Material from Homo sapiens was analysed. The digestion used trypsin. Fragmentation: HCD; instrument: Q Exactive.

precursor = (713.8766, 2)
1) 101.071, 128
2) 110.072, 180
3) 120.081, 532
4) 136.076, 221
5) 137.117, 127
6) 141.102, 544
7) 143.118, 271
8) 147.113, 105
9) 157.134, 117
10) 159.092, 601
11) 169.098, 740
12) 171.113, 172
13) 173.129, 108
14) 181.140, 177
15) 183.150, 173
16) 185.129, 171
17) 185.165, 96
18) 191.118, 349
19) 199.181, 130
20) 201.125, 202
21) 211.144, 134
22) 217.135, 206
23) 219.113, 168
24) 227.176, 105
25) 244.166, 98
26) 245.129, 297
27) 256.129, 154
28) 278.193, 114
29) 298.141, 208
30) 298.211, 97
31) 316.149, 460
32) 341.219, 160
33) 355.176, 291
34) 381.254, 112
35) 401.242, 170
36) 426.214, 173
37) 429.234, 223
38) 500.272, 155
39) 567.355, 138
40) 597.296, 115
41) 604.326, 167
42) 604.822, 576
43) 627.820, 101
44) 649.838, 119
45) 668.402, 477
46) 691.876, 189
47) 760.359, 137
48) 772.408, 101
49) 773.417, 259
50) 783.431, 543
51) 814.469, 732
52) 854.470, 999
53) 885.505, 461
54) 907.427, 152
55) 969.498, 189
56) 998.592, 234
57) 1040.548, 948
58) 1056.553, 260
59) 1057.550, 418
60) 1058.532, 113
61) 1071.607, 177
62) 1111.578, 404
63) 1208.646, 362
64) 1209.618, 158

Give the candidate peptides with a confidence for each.
AFPAWADTSVLSR[Label:13C(6)] (99%)

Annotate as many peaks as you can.
120.08 immonium F | 159.09 immonium W | 181.14 y1 | 191.12 a2 | 219.11 b2 | 355.18 internal-PAW | 381.25 y3 | 401.24 internal-TSVL | 426.21 internal-PAWA | 567.36 y5 | 604.82 y11²⁺ | 668.40 y6 | 783.43 y7 | 854.47 y8 | 1040.55 y9 | 1111.58 y10 | 1208.65 y11

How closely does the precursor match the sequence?
By calculation the m/z is 713.8747, which means an error of +2.7 ppm.

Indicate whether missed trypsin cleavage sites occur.
None were missed.

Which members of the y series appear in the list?
y1, y3, y5, y6, y7, y8, y9, y10 and y11.